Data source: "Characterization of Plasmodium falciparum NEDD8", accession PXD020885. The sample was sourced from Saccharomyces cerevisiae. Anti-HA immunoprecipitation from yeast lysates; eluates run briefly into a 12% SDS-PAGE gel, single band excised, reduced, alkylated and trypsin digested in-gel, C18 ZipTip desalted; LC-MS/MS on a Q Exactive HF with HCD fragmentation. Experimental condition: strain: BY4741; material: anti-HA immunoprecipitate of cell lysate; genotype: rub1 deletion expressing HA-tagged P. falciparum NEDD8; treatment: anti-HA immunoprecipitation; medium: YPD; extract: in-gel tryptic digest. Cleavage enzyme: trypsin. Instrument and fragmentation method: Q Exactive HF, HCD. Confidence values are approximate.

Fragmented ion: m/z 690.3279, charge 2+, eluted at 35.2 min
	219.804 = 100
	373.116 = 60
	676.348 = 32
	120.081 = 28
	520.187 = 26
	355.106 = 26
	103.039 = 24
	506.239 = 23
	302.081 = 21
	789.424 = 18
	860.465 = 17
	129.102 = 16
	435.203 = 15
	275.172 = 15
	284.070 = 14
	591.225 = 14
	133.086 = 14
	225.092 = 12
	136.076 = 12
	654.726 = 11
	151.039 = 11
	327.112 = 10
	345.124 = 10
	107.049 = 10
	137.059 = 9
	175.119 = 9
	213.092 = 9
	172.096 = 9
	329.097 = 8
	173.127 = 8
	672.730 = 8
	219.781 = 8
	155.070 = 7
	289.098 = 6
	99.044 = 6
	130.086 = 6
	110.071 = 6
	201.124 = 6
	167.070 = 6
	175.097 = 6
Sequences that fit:
1) C(+39.99)GTAFALGIAC(+57.02)AGK, 0.70
Ion assignments:
- 120.081: imm(F)
- 129.102: y1-H2O
- 130.086: y1-NH3
- 275.172: y3
- 284.070: b3-H2O
- 289.098: internal C(+57.02)AG
- 302.081: b3
- 345.124: a4
- 355.106: b4-H2O
- 373.116: b4
- 435.203: y4
- 506.239: y5
- 520.187: b5
- 591.225: b6
- 676.348: y7
- 789.424: y8
- 860.465: y9